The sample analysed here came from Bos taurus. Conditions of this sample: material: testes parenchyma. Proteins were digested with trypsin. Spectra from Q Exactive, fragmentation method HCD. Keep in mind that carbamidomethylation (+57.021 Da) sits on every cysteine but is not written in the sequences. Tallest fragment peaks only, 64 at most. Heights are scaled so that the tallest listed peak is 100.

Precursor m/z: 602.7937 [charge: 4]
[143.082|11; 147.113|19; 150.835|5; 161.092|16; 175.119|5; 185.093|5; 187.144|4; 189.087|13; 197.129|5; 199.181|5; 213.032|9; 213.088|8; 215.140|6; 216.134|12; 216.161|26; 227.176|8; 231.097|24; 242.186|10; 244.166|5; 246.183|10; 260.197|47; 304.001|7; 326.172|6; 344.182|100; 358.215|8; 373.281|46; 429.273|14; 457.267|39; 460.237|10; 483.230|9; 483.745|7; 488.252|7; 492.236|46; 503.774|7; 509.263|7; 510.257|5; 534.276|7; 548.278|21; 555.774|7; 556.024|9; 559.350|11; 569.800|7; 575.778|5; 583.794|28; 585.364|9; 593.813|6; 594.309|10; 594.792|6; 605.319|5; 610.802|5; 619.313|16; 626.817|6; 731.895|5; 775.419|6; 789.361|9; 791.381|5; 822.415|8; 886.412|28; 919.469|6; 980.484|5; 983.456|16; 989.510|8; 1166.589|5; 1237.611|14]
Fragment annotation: y1 147.113; a2 161.092; b2 189.087; y2 246.183; y9-CH4SO++ 460.237; y9-H2O++ 483.230; y9++ 492.236; y20++++ 555.774; y20++++ M+1 556.024; y7 789.361; y8-CH4SO 822.415; y8 886.412; y9-CH4SO 919.469; y9 983.456
Candidate sequences: {"STPDLLRDQQEAAPPGSM(ox)DHVK": "90%"}
Formula: C100H162N30O37S
Theoretical neutral mass: 2407.1438 Da
Precursor mass error: +0.8 ppm
From protein: Cingulin (CGN, F1MYN2)
Position in protein: 305-326
Protein's organism: Bos taurus
Residues whose order the peaks leave open: S1-T2, P3-A13, G16-H20